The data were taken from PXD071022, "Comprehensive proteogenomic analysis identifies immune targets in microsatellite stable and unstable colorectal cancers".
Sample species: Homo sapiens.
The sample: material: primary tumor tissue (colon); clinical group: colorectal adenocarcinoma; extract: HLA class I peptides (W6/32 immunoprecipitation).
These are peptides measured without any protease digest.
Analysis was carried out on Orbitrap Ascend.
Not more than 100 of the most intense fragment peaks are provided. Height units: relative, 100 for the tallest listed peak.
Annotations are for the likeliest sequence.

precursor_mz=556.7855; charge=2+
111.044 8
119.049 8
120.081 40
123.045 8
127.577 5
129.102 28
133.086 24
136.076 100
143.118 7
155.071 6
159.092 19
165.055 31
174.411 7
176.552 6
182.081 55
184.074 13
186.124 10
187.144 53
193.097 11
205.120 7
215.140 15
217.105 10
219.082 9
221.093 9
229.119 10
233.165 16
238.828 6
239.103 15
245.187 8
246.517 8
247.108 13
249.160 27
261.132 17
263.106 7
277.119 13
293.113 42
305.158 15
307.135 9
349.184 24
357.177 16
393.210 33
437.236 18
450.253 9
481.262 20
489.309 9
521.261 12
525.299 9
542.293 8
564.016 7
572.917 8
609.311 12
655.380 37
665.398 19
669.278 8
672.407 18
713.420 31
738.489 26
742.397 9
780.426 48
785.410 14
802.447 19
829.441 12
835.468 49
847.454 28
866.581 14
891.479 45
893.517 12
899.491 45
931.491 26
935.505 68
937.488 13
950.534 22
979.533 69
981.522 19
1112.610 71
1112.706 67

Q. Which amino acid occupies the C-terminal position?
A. Tyrosine (Y).

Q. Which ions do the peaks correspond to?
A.
182.081	y1+ +Y
186.124	b2+ +GK
542.293	b5+ +LDQ
655.380	b6+ +L
802.447	b7+ +F
931.491	b8+ +E
293.113	y2-H2O+
393.210	b7-NH3++
357.177	internal-LDQ
120.081	immonium F
136.076	immonium Y

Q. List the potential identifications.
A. GKLDQLFEY, 98%

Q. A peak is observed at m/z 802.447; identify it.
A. m/z 802.447 is labelled b7+, which refers to the first 7 residues (GKLDQLF), charge 1+.